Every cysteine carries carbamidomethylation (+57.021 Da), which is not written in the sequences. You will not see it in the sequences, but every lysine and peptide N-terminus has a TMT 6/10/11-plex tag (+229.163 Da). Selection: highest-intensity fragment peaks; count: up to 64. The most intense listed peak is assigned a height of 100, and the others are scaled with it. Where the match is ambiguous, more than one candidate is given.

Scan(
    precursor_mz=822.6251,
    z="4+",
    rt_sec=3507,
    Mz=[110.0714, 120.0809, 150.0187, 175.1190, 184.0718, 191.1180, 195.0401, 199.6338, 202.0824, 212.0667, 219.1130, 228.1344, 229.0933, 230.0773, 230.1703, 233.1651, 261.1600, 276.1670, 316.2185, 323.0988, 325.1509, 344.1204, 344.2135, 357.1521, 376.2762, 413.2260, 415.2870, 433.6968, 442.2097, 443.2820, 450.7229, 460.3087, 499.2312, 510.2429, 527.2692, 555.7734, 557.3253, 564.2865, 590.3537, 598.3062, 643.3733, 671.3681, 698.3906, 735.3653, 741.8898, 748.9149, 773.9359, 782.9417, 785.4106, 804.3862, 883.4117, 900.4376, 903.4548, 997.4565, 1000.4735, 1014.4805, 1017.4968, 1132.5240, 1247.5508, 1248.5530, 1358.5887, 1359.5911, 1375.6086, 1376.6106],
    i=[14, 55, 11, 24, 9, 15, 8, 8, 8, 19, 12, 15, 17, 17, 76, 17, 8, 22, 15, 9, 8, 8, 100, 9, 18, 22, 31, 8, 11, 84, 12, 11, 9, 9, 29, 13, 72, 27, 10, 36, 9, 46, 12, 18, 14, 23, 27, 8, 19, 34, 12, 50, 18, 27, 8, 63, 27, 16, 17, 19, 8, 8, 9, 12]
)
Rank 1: NVNNNDNLAFLNNQQDDNVS(+79.97)HANHTR (confidence 99%)
Modified residues: phosphorylation on S20 | Elemental formula: C128[13C]4H205N45[15N]O51P | Monoisotopic mass: 3286.4704 Da | Matched intensity: 79% | Organism: Plasmodium falciparum | Neutral mass: 3286.471 Da
Fragment matches: {"175.12": "y1 +R", "276.17": "y2 +T", "413.23": "y3 +H", "527.27": "y4 +N", "598.31": "y5 +A", "735.37": "y6 +H", "344.21": "b1 +N", "443.28": "b2 +V", "557.33": "b3 +N", "671.37": "b4 +N", "785.41": "b5 +N", "900.44": "b6 +D", "1014.48": "b7 +N", "510.24": "y4-NH3", "804.39": "y7-H3PO4", "903.45": "y8-H3PO4", "1017.50": "y9-H3PO4", "1132.52": "y10-H3PO4", "1247.55": "y11-H3PO4", "1375.61": "y12-H3PO4", "883.41": "b6-NH3", "997.46": "b7-NH3", "316.22": "a1", "415.29": "a2", "643.37": "a4", "191.12": "int. AF-CO", "202.08": "int. ND-CO", "219.11": "int. AF", "228.13": "int. NL", "229.09": "int. NN", "230.08": "int. ND", "233.17": "int. FL-CO", "261.16": "int. FL", "344.12": "int. NND", "357.15": "int. NNQ", "110.07": "imm. H", "120.08": "imm. F", "230.17": "whole tag", "1248.55": "y11-H3PO4 13C", "1376.61": "y12-H3PO4 13C"}

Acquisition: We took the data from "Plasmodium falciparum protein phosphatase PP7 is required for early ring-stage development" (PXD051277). The sample derives from Plasmodium falciparum 3D7. Sample details: strain: 3D7 DiCre PP7-HA:loxP; material: schizonts (saponin-lysed parasite pellet); medium: RPMI 1640 with Albumax II in human erythrocytes; extract: SMOAC phosphopeptide enrichment, basic reversed-phase fractionation; tmt channels: vehicle (DMSO) vs rapamycin-induced PP7 disruption, 5 each; fraction: fraction 4. Enzymatic digestion was performed using trypsin. Data were collected with HCD fragmentation on Orbitrap Eclipse.